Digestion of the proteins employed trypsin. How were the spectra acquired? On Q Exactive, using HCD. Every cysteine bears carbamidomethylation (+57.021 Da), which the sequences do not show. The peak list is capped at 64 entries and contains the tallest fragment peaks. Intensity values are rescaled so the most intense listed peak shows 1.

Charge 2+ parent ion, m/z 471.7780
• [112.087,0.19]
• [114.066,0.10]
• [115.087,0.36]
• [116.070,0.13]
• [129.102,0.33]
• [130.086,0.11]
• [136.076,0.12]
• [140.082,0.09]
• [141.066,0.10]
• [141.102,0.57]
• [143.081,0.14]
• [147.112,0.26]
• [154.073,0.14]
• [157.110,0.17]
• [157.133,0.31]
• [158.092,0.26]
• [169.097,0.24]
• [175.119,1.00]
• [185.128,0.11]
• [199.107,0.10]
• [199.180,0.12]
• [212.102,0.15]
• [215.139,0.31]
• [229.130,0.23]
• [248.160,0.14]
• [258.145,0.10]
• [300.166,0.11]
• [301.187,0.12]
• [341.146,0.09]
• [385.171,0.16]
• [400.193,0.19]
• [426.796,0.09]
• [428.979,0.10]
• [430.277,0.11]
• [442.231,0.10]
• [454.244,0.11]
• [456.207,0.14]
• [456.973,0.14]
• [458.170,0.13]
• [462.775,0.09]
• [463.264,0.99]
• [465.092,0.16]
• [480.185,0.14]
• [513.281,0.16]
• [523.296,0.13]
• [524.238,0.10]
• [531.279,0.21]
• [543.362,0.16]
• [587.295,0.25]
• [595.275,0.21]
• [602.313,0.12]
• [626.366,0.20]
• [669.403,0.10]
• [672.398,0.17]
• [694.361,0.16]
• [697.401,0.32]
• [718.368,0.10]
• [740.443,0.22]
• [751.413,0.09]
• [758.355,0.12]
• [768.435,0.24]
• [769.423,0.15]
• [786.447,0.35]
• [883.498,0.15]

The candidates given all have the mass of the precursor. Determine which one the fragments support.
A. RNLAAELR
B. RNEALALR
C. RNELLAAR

RNELLAAR, option C. How many b and y ions does each candidate match? 4 for A, 6 for B and 10 for C.

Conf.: 99%
Matched peaks: 175.119: y1; 463.264: p-NH3++; 786.447: y7; 697.401: b6; 158.092: y1-NH3; 768.435: b7; 229.130: y2-NH3; 740.443: a7; 626.366: b5; 112.087: imm. R-NH3; 400.193: b3; 157.110: y1-H2O; 672.398: y6; 513.281: b4; 543.362: y5; 769.423: y7-NH3; 300.166: y3-NH3; 430.277: y4; 669.403: a6; 462.775: p-H2O++; 751.413: b7-NH3